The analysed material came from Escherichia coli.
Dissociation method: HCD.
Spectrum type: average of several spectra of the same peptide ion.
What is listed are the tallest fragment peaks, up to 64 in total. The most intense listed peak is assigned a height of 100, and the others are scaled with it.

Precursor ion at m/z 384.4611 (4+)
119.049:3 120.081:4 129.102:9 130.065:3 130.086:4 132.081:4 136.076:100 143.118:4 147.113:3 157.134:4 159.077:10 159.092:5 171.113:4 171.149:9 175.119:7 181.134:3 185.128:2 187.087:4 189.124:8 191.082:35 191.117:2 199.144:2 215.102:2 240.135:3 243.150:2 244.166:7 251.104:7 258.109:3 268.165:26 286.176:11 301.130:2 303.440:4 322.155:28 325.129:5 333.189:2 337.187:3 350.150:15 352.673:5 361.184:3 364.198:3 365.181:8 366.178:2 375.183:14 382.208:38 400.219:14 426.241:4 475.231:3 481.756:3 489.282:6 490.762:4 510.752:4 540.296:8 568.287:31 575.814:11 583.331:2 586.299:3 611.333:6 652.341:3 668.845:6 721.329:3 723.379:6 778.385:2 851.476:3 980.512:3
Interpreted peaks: Y immonium at 136.076; a2 at 171.149; y1 at 175.119; b2-H2O at 181.134; b2 at 199.144; int(DAA) at 258.109; a3 at 286.176; y3 at 361.184; y7^2 at 426.241; y8-H2O^2 at 481.756; y4 at 489.282; y8^2 at 490.762; y9^2 at 540.296; y10^2 at 575.814; y11^2 at 611.333; y5 at 652.341; y12^2 at 668.845; y6 at 723.379; y7 at 851.476; y8 at 980.512
Best hit: VVDAAVEKAYKGER, 99%
Modifications: none; Formula: C67H111N19O22; Bonds covered: 11 of 13; Source protein: Isocitrate dehydrogenase [NADP] (icd, P08200); Position in protein: 48-61; Taxon: Escherichia coli; Residues whose order the peaks leave open: G12-E13